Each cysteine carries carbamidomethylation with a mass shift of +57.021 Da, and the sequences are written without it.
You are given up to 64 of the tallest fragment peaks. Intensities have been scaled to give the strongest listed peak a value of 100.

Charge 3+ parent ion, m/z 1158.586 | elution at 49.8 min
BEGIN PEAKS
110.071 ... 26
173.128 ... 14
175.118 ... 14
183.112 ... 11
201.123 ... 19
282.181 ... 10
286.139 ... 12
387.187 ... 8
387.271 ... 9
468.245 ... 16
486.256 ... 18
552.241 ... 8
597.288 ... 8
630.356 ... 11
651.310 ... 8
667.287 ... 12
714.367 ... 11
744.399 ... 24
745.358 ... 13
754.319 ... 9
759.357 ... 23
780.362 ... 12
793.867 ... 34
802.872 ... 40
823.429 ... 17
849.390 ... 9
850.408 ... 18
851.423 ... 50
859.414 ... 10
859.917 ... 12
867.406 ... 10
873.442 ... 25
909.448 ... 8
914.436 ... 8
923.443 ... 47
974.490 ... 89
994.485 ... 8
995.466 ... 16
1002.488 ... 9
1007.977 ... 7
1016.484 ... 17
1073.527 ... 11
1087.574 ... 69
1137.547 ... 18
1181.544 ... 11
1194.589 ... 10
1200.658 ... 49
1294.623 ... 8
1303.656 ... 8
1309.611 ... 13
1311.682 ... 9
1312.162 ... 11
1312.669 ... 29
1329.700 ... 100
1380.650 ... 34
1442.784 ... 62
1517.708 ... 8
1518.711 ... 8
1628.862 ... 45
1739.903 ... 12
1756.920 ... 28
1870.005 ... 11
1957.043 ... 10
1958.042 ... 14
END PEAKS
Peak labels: 110.071 is imm H, 173.128 is a2, 175.118 is y1, 183.112 is b2-H2O, 201.123 is b2, 282.181 is b3-H2O, 286.139 is int VGE, 387.187 is int TVGE, 387.271 is y3, 468.245 is b5-H2O, 486.256 is b5, 630.356 is y5, 667.287 is int PMTEAH, 714.367 is b7, 744.399 is y6, 759.357 is b14^2+, 793.867 is b15-H2O^2+, 802.872 is b15^2+, 823.429 is a8, 850.408 is b16-H2O^2+, 851.423 is b8, 859.414 is b16^2+, 859.917 is b16^2+ M+1, 873.442 is y7, 914.436 is b17-H2O^2+, 923.443 is b17^2+, 974.490 is y8, 1007.977 is b18-NH3^2+, 1016.484 is b18^2+, 1087.574 is y9, 1137.547 is b20^2+, 1200.658 is y10, 1303.656 is y22-NH3^2+, 1309.611 is b12, 1311.682 is y11-H2O, 1312.162 is y22^2+, 1312.669 is y11-NH3, 1329.700 is y11, 1380.650 is b13, 1442.784 is y12, 1517.708 is b14, 1518.711 is b14 M+1, 1628.862 is y13, 1739.903 is y14-NH3, 1756.920 is y14, 1870.005 is y15, 1957.043 is y16, 1958.042 is y16 M+1
Top hit: VTVGEVEHPMTEAHSIQWIELITENNEVLR - 99%
Modifications: none | Elemental formula: C152H241N41O50S | Calculated mass: 3472.7297 Da | Share of listed intensity explained: 88% | Bond coverage: 20 of 29 | Order not fixed by the main ion series: V1-T2, V3-E5, V6-E7, P9-E12, N26-E27, V28-L29

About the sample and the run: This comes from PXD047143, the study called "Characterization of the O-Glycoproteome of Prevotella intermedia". The sample material stems from Prevotella intermedia ATCC 25611 = DSM 20706. Conditions of this sample: strain: ATCC 25611. Protease: trypsin. Acquisition instrument: Orbitrap Fusion Lumos.